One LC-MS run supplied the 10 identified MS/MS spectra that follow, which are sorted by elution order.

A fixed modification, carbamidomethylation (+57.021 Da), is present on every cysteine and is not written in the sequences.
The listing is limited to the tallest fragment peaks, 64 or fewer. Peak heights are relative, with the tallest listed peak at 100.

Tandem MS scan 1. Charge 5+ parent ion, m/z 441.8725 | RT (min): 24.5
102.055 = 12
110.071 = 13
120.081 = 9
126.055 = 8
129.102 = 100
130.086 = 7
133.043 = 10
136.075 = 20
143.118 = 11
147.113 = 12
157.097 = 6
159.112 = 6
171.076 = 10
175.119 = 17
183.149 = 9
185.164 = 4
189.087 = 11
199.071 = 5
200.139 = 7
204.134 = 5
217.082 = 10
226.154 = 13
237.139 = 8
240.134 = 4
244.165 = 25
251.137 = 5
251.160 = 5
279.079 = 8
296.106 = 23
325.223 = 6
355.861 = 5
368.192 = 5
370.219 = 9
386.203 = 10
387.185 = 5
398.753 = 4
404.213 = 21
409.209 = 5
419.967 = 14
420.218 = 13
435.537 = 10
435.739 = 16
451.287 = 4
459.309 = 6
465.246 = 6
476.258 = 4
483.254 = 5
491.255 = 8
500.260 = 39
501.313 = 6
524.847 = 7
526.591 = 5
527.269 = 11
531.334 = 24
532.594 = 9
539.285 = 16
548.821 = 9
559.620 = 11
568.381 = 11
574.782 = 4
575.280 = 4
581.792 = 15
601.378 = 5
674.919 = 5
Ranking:
* KSSTPLSEAKKPAALKPKVPK (90%)
Modified residues: none
Calculated monoisotopic mass: 2204.3256 Da
Error: +0.2 ppm
Peak identities:
ion	m/z
imm E	102.055
y(1)-H2O	129.102
y(1)-NH3	130.086
y(1)	147.113
y(2)-H2O	226.154
y(2)	244.165
b(5)++	251.137
y(3)-H2O	325.223
b(4)-H2O	386.203
b(4)-NH3	387.185
b(4)	404.213
y(13)+++	459.309
b(5)-H2O	483.254
y(10)++	524.847
y(15)+++	531.334
y(5)	568.381
y(17)+++	601.378

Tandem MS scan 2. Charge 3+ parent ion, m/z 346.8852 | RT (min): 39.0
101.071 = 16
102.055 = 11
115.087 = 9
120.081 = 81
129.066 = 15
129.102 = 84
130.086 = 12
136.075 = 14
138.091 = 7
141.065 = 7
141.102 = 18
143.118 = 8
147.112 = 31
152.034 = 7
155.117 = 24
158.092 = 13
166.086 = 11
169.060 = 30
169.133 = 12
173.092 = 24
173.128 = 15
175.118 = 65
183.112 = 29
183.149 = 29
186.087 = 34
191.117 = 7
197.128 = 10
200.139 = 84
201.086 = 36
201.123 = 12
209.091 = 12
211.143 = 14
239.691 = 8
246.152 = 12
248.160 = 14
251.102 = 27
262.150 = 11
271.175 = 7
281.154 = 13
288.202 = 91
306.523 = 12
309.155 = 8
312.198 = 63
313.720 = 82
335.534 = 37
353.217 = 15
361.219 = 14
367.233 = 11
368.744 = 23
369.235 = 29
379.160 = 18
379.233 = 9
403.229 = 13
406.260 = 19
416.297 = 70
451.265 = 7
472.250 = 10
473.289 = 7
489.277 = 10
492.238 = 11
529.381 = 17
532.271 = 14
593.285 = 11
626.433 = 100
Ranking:
* NLGQPIKIR (99%)
Modified residues: none
Calculated monoisotopic mass: 1037.6346 Da
Error: -0.8 ppm
Peak identities:
ion	m/z
imm Q	101.071
y(1)-NH3	158.092
y(1)	175.118
a(2)	200.139
y(2)-NH3	271.175
y(2)	288.202
y(5)++	313.720
y(6)-NH3++	369.235
y(7)++	406.260
y(3)	416.297
y(4)	529.381
y(5)	626.433

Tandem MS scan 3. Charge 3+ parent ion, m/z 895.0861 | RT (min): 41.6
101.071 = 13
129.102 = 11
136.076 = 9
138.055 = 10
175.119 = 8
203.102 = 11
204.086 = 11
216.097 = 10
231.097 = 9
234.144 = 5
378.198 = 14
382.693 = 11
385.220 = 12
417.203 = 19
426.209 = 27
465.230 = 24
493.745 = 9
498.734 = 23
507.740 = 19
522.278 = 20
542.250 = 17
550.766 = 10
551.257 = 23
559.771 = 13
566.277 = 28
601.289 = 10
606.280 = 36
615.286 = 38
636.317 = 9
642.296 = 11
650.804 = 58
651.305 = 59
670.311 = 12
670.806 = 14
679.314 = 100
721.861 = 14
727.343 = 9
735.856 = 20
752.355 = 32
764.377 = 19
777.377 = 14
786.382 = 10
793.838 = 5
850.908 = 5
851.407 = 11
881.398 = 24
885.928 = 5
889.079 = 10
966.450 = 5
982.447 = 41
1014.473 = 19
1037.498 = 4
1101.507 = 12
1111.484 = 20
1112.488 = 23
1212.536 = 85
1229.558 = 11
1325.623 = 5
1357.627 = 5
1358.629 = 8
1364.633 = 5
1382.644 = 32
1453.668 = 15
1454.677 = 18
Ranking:
* RVEHNQSYSQAGITETEWTSGSSK selected as M+1 (90%)
Modified residues: none
Calculated monoisotopic mass: 2681.2318 Da
Peak identities:
ion	m/z
imm Q	101.071
y(1)-H2O	129.102
imm Y	136.076
internal-TE-CO	203.102
internal-QS	216.097
internal-TE	231.097
y(2)	234.144
y(4)	378.198
b(6)++	382.693
b(3)	385.220
b(7)-H2O++	417.203
b(7)++	426.209
y(5)	465.230
b(8)-H2O++	498.734
b(8)++	507.740
b(4)	522.278
b(9)-H2O++	542.250
b(9)++	551.257
y(6)	566.277
b(10)-H2O++	606.280
b(10)++	615.286
b(5)	636.317
b(11)-NH3++	642.296
b(11)++	650.804
b(11)++ 13C	651.305
b(12)-H2O++	670.311
b(12)-NH3++	670.806
b(12)++	679.314
y(14)++	727.343
b(13)++	735.856
y(7)	752.355
b(6)	764.377
b(14)-H2O++	777.377
b(14)++	786.382
b(15)++	850.908
b(7)	851.407
y(8)	881.398
prec-NH3+++	889.079
y(9)	982.447
b(8)	1014.473
b(9)	1101.507
y(10)	1111.484
y(10) 13C	1112.488
y(11)	1212.536
b(10)	1229.558
y(12)	1325.623
b(12)	1357.627
b(12) 13C	1358.629
y(13)-H2O	1364.633
y(13)	1382.644
y(14)	1453.668
y(14) 13C	1454.677

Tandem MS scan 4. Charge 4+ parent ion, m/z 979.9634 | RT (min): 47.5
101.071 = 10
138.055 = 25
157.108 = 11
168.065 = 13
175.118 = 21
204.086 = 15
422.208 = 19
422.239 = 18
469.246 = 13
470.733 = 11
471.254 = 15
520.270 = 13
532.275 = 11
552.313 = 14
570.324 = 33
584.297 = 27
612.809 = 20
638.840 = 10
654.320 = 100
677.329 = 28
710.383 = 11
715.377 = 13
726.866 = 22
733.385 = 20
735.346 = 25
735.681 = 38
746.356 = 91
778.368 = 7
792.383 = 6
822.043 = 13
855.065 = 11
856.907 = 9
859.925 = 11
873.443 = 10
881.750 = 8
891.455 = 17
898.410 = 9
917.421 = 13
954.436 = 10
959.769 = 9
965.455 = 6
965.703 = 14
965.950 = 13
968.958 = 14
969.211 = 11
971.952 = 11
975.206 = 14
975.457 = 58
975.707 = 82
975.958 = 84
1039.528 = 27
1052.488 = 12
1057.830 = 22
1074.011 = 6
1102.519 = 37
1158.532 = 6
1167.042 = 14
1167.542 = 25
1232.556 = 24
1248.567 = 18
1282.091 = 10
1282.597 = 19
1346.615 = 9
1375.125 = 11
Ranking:
* RPQYSNPPVQGEVMEGADNQGAGEQGRPVRQNMYR selected as M+1 (90%)
Modified residues: none
Calculated monoisotopic mass: 3914.8289 Da
Peak identities:
ion	m/z
imm Q	101.071
y(1)-H2O	157.108
y(1)	175.118
b(7)++	422.208
internal-PPVQ	422.239
b(8)++	470.733
b(9)++	520.270
y(8)++	532.275
b(10)++	584.297
b(11)++	612.809
y(10)++	638.840
y(17)+++	654.320
b(12)++	677.329
b(13)++	726.866
y(20)+++	735.346
y(20)+++ 13C	735.681
b(6)	746.356
y(21)+++	778.368
b(14)++	792.383
y(22)+++	822.043
y(23)+++	855.065
b(15)++	856.907
y(15)++	859.925
y(26)+++	959.769
prec-H2O++++	975.206
prec-NH3++++	975.457
prec-NH3++++ 13C	975.707
prec-NH3++++ 13C2	975.958
b(9)	1039.528
y(19)++	1074.011
y(20)++	1102.519
y(21)-NH3++	1158.532
y(21)++	1167.042
y(21)++ 13C	1167.542
y(22)++	1232.556
y(23)++	1282.091
y(23)++ 13C	1282.597
y(24)++	1346.615
y(25)++	1375.125

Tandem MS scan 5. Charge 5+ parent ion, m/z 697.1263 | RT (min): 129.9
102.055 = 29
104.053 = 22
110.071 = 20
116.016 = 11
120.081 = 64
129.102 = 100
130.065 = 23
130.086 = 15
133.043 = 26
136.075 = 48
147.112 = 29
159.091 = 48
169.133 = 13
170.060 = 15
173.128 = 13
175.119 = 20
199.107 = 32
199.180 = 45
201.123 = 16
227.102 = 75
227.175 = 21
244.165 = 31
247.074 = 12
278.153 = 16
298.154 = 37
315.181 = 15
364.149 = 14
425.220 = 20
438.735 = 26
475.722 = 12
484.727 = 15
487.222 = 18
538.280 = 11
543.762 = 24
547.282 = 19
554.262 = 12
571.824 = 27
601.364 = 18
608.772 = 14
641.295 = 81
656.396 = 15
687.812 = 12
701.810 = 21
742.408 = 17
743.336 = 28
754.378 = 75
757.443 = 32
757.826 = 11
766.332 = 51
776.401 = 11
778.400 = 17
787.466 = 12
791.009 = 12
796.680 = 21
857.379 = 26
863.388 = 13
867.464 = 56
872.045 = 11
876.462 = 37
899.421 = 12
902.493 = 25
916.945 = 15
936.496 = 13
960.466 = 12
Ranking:
* WKGFSEEHNTWEPEKNLDCPELISEFMK selected as M+1 (85%)
Modified residues: only the fixed ones
Calculated monoisotopic mass: 3479.5802 Da
Peak identities:
ion	m/z
imm E	102.055
imm M	104.053
imm H	110.071
imm F	120.081
y(1)-H2O	129.102
y(1)-NH3	130.086
imm C(cam)	133.043
y(1)	147.112
imm W	159.091
internal-IS-CO	173.128
internal-EP-CO	199.107
internal-LI-CO	199.180
internal-IS	201.123
internal-EP	227.102
internal-LI	227.175
y(2)	278.153
b(2)-NH3	298.154
b(2)	315.181
internal-FSE	364.149
y(3)	425.220
y(9)-H2O++	538.280
y(9)++	547.282
y(4)	554.262
b(10)++	608.772
y(5)	641.295
b(11)++	701.810
b(18)+++	743.336
y(6)	754.378
b(12)-NH3++	757.826
b(12)++	766.332
b(19)+++	796.680
y(7)	867.464
b(21)+++	872.045

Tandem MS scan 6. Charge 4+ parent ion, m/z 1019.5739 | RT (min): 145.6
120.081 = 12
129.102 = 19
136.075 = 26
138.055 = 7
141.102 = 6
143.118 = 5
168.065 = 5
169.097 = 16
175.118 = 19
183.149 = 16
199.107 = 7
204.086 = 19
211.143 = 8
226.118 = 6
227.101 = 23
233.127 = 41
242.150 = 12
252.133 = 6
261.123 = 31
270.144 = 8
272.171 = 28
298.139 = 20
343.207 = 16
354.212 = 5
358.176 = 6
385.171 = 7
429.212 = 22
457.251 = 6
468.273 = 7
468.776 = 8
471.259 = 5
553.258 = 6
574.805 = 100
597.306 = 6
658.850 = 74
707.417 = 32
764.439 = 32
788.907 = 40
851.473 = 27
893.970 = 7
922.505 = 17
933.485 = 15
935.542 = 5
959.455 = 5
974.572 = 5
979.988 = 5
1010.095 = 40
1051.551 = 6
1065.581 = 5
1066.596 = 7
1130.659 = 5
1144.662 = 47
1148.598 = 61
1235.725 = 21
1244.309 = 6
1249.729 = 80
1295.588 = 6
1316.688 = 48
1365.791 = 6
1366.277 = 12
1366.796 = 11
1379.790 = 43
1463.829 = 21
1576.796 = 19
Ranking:
* GQRLPQALAPLPPRLPELAPTAPLPYPAPEASGPPAVAPR selected as M+1 (90%)
Modified residues: none
Calculated monoisotopic mass: 4073.2578 Da
Peak identities:
ion	m/z
imm Y	136.075
internal-AP-CO	141.102
internal-AP	169.097
y(1)	175.118
internal-LP-CO	183.149
internal-PT	199.107
internal-LP	211.143
internal-PQ	226.118
internal-PE	227.101
internal-PY-CO	233.127
internal-AVA	242.150
internal-GPP	252.133
internal-PY	261.123
internal-APT	270.144
y(2)	272.171
internal-APE	298.139
y(3)	343.207
y(7)++	354.212
internal-PYP	358.176
internal-PEAS	385.171
internal-PYPA	429.212
b(9)++	468.273
b(9)++ 13C	468.776
internal-PLPY	471.259
internal-PAPEAS	553.258
y(12)++	574.805
y(14)++	658.850
y(7)	707.417
y(8)	764.439
y(16)++	788.907
y(9)	851.473
y(18)++	893.970
y(10)	922.505
b(9)	935.542
b(18)++	974.572
b(19)++	1010.095
y(11)	1051.551
b(22)++	1144.662
y(12)	1148.598
b(24)++	1249.729
y(14)	1316.688
b(26)++	1379.790
b(28)++	1463.829
y(16)	1576.796

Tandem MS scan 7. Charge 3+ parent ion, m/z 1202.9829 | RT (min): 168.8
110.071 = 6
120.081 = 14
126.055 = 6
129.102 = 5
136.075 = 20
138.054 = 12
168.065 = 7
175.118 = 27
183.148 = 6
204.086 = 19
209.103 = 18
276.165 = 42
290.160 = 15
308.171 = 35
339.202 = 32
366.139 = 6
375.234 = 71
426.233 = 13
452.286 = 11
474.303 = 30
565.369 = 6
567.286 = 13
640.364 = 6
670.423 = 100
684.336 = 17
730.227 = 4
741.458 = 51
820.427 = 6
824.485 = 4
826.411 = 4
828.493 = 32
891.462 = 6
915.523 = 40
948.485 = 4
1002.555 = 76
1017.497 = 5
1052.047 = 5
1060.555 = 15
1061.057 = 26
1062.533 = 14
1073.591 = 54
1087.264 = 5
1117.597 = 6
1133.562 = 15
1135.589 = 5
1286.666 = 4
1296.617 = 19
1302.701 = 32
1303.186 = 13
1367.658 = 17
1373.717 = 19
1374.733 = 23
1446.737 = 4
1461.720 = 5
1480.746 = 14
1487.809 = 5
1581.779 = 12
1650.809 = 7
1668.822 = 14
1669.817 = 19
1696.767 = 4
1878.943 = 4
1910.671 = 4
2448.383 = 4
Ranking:
* HAVPTNSLAGNAYALTSPLQLLATQASSSAPVVVTR selected as M+1 (85%)
Modified residues: none
Calculated monoisotopic mass: 3604.9213 Da
Peak identities:
ion	m/z
imm H	110.071
imm Y	136.075
y(1)	175.118
b(2)	209.103
y(2)	276.165
b(3)-H2O	290.160
b(3)	308.171
internal-PLQ	339.202
y(3)	375.234
internal-SPLQ	426.233
internal-PLQL	452.286
y(4)	474.303
internal-PLQLL	565.369
b(12)++	567.286
y(6)	670.423
b(14)++	684.336
y(7)	741.458
b(8)	820.427
b(17)-NH3++	826.411
y(8)	828.493
b(9)	891.462
y(9)	915.523
b(10)	948.485
y(10)	1002.555
b(21)-NH3++	1052.047
b(21)++	1060.555
b(21)++ 13C	1061.057
b(11)	1062.533
y(11)	1073.591
b(12)	1133.562
b(13)	1296.617
y(13)	1302.701
b(14)	1367.658
y(14)	1373.717
b(15)	1480.746
b(16)	1581.779
b(17)-H2O	1650.809
b(17)	1668.822
b(17) 13C	1669.817
b(19)	1878.943

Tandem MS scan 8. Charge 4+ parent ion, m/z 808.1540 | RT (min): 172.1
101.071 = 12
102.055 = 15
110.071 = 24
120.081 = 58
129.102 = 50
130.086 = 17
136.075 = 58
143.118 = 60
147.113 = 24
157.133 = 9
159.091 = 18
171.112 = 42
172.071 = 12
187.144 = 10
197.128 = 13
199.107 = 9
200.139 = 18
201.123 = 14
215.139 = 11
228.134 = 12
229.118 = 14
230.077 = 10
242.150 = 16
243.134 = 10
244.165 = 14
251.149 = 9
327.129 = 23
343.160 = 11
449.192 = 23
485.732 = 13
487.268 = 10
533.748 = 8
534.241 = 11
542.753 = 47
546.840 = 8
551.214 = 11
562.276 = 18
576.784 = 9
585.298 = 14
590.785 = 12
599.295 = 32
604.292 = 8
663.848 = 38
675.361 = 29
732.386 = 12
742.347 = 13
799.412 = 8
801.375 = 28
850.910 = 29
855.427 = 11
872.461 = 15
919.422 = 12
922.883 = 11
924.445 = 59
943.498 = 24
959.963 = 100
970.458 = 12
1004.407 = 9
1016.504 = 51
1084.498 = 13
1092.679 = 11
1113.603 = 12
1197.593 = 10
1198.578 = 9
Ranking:
* QNRDEVLDNLLAFVCDIRPEIHENYR selected as M+1 (90%)
Modified residues: only the fixed ones
Calculated monoisotopic mass: 3227.5782 Da
Peak identities:
ion	m/z
a(1)	101.071
imm E	102.055
imm H	110.071
imm F	120.081
imm Y	136.075
internal-NL-CO	200.139
internal-EV-CO	201.123
internal-EI-CO	215.139
internal-NL	228.134
internal-EV	229.118
internal-DN	230.077
internal-EI	243.134
internal-IH	251.149
internal-LDN	343.160
b(8)++	485.732
b(9)-H2O++	533.748
b(9)-NH3++	534.241
b(9)++	542.753
b(10)-NH3++	590.785
b(10)++	599.295
y(10)++	663.848
b(6)	742.347
y(12)++	801.375
y(13)++	850.910
b(7)	855.427
y(14)++	924.445
y(15)++	959.963
b(8)	970.458
y(16)++	1016.504
b(9)	1084.498
b(10)	1197.593

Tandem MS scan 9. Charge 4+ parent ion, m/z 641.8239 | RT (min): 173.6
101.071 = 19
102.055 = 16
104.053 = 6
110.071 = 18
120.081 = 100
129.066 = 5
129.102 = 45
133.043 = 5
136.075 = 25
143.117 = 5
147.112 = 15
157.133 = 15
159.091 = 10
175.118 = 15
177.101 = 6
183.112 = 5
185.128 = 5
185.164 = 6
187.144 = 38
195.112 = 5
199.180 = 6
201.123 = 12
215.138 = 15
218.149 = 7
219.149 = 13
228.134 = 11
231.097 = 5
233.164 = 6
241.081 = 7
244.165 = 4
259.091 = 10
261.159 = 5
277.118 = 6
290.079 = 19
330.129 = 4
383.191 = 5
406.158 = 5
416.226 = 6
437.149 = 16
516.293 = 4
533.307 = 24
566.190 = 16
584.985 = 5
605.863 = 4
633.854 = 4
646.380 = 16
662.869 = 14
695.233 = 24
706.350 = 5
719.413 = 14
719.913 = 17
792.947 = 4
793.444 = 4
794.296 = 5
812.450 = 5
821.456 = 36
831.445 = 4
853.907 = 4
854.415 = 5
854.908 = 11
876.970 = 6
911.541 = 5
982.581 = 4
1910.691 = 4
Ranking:
* CEFEEVQGFLDQVAHKLPFAAK selected as M+1 (90%)
Modified residues: only the fixed ones
Calculated monoisotopic mass: 2562.2577 Da
Peak identities:
ion	m/z
imm Q	101.071
imm E	102.055
imm H	110.071
imm F	120.081
y(1)-H2O	129.102
a(1)	133.043
y(1)	147.112
y(2)-NH3	201.123
y(2)	218.149
internal-VQ	228.134
internal-EE-CO	231.097
internal-FL-CO	233.164
internal-EE-H2O	241.081
internal-EE	259.091
internal-FL	261.159
internal-EF	277.118
b(2)	290.079
internal-EFE	406.158
b(3)	437.149
y(5)	533.307
b(4)	566.190
y(12)++	662.869
b(5)	695.233
y(13)++	719.413
y(13)++ 13C	719.913
y(14)++	792.947
y(14)++ 13C	793.444
b(6)	794.296
y(15)-H2O++	812.450
y(15)++	821.456
y(16)-NH3++	876.970
y(8)	911.541
y(9)	982.581

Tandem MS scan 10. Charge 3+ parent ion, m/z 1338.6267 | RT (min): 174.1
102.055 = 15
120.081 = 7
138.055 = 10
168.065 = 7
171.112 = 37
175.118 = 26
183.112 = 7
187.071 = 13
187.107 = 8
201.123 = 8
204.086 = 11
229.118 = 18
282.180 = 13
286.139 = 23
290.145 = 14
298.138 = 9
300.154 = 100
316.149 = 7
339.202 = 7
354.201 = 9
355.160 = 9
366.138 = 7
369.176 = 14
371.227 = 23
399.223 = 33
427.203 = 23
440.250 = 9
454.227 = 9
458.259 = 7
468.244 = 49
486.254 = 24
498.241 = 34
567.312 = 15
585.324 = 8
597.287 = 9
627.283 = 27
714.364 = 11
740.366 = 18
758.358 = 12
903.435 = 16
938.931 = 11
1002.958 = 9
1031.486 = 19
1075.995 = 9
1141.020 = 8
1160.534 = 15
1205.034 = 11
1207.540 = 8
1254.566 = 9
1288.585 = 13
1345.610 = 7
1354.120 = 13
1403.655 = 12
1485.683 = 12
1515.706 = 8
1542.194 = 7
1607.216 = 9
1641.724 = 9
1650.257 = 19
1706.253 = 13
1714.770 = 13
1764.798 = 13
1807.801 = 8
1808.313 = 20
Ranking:
* LGEVSVESENYVQAVEEFQSCLNLQEQYLEAHDR selected as M+1 (90%)
Modified residues: only the fixed ones
Calculated monoisotopic mass: 4011.8433 Da
Peak identities:
ion	m/z
imm E	102.055
imm F	120.081
b(2)	171.112
y(1)	175.118
internal-GE	187.071
internal-VS	187.107
internal-EV-CO	201.123
internal-EV	229.118
internal-GEV	286.139
y(2)	290.145
internal-EVS-H2O	298.138
b(3)	300.154
internal-EVS	316.149
a(4)	371.227
b(4)	399.223
y(3)	427.203
a(5)	458.259
b(5)-H2O	468.244
b(5)	486.254
y(4)	498.241
b(6)-H2O	567.312
b(6)	585.324
y(5)	627.283
b(7)	714.364
y(6)	740.366
y(12)++	758.358
y(7)	903.435
y(8)	1031.486
y(17)++	1075.995
y(9)	1160.534
y(19)++	1205.034
b(11)	1207.540
y(20)++	1254.566
y(10)	1288.585
y(22)-NH3++	1345.610
y(22)++	1354.120
y(23)++	1403.655
y(12)	1515.706
y(25)++	1542.194
y(27)-NH3++	1641.724
y(27)++	1650.257
y(28)-NH3++	1706.253
y(28)++	1714.770
y(30)++	1807.801
y(30)++ 13C	1808.313

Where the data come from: Sample source (organism): Homo sapiens. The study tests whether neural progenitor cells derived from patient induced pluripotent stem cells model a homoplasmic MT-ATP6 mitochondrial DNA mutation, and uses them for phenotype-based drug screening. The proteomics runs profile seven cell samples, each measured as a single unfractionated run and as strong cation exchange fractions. Digestion protease: trypsin. Frag. method: HCD.